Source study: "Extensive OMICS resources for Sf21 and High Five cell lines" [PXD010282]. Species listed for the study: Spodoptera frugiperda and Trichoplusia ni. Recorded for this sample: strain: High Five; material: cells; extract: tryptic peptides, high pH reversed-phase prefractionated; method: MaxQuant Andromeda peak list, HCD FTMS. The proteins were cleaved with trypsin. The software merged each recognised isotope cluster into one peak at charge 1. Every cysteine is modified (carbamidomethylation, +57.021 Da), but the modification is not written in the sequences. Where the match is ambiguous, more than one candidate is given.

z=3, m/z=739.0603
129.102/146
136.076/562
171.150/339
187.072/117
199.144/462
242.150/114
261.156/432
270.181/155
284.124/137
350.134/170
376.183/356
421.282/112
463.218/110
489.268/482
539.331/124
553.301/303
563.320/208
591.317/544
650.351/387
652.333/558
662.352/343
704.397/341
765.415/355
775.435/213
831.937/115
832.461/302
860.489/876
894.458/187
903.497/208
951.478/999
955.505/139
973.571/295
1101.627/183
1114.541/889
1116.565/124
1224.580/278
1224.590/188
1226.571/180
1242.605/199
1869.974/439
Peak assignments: 129.10 y1-18, 136.08 immonium Y, 171.15 a2, 187.07 int(EG), 199.14 b2, 242.15 int(IQ), 261.16 y2, 270.18 b3, 284.12 int(PEG), 350.13 int(YGE), 376.18 y3, 421.28 int(PPLI), 463.22 int(YGEL), 489.27 y4, 553.30 b6, 591.32 int(PEGPPL), 650.35 b7, 652.33 y5, 765.42 y6, 831.94 y14^2, 860.49 b9, 894.46 y7, 951.48 y8, 973.57 b10, 1101.63 b11, 1114.54 y9, 1224.59 y10-18, 1242.61 y10
Leading candidate: VVAPEGPPLIQYGELYLDNK
Probability: 99%
PTMs: none
Calculated monoisotopic mass: 2214.1572 Da
Bond coverage: 14 of 19
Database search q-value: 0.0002
Measured neutral mass: 2214.159 Da
Order not fixed by the main ion series: P4-G6, P8-L9, N19-K20